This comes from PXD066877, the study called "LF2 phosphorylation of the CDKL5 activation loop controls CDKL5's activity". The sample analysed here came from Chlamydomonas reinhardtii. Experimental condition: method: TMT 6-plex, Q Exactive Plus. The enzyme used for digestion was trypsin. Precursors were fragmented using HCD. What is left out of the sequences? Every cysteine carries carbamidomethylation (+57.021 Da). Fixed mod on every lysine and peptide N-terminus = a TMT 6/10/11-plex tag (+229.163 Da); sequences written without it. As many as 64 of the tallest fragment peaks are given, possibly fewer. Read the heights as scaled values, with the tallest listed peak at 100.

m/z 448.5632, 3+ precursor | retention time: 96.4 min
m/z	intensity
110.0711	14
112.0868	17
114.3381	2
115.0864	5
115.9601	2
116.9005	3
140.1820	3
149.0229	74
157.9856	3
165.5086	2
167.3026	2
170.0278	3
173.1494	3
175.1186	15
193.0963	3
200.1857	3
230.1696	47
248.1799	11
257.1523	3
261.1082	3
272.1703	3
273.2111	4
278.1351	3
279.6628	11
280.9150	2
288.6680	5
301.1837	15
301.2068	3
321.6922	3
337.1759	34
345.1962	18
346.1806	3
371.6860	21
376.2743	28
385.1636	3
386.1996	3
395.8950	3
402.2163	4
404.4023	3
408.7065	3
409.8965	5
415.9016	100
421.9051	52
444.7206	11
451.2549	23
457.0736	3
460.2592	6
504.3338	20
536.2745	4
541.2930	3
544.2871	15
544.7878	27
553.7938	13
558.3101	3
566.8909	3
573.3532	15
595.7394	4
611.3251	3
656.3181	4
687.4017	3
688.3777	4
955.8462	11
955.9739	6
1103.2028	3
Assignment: DGRDS(+79.97)GAK
Confidence: 99%
Mass error: +2.2 ppm
Share of listed intensity explained: 48%
Bonds covered: 6 of 7
Species: Chlamydomonas reinhardtii
Neutral mass: 1342.668 Da
Residues the ladder does not order: G6-A7
Peak labels: y1 376.2743, y3 504.3338, b1 345.1962, b2 402.2163, b3++ 279.6628, b4++ 337.1759, y4-H3PO4 573.3532, y5-H3PO4 688.3777, y7-H3PO4++ 451.2549, b3-NH3 541.2930, b4-NH3 656.3181, b5-H3PO4++ 371.6860, parent-H3PO4+++ 415.9016, Imm-R-NH3 112.0868, tag ion 230.1696